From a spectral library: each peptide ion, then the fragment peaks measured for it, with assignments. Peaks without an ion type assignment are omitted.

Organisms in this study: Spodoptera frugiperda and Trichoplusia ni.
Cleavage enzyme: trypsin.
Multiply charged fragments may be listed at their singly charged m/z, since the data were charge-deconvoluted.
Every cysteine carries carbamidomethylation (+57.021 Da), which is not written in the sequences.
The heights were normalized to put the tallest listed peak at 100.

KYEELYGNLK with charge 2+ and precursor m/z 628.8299
129.103	75	y1-H2O
130.086	11	y1-NH3
136.076	17	imm Y
147.113	16	y1
260.198	13	y2
274.155	3	b2-H2O
275.139	8	b2-NH3
285.155	2	internal-GNL
292.167	7	b2
293.114	3	internal-YE
335.136	7	internal-YGN
357.213	3	y3-NH3
374.240	4	y3
403.200	3	b3-H2O
422.156	9	internal-YEE
431.264	24	y4
535.242	3	internal-YEEL
594.325	28	y5
635.339	4	a5
663.337	9	b5
707.413	20	y6
826.396	2	b6
836.452	28	y7
883.423	4	b7
947.486	17	y8-H2O
965.495	80	y8
980.438	3	b8-NH3
981.438	3	b8-NH3 isotope
997.463	20	b8
1110.540	17	b9
1128.557	100	y9
Estimated probability: 0.99

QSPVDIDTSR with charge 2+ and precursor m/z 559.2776
169.134	12	internal-PV-CO
175.119	2	y1
188.103	7	a2
197.129	4	internal-PV
198.088	13	b2-H2O
199.071	2	b2-NH3
201.123	1	internal-DI-CO
216.098	6	b2
229.119	2	internal-DI
262.151	1	y2
296.125	4	b3-NH3
312.156	12	internal-PVD
363.199	12	y3
394.206	1	b4-H2O
395.192	2	b4-NH3
478.226	15	y4
509.237	3	b5-H2O
510.221	3	b5-NH3
540.267	1	internal-PVDID
591.310	24	y5
688.323	1	y6-H2O
689.314	1	y6-NH3
706.337	50	y6
737.352	1	b7-H2O
805.406	17	y7
885.440	2	y8-NH3
902.459	100	y8
989.492	7	y9
Estimated probability: 0.99

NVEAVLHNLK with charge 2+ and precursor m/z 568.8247
129.103	5	y1-H2O
130.086	2	y1-NH3
147.113	8	y1
186.124	92	a2
197.092	2	b2-NH3
201.087	3	internal-EA
214.119	40	b2
343.163	16	b3
365.193	4	internal-LHN
374.240	9	y3
397.747	3	y7++
414.201	10	b4
453.266	8	y8-H2O++
462.275	3	y8++
511.303	26	y4
624.388	25	y5
723.453	17	y6
794.491	43	y7
905.521	11	y8-H2O
906.505	9	y8-NH3
923.534	100	y8
Estimated probability: 0.99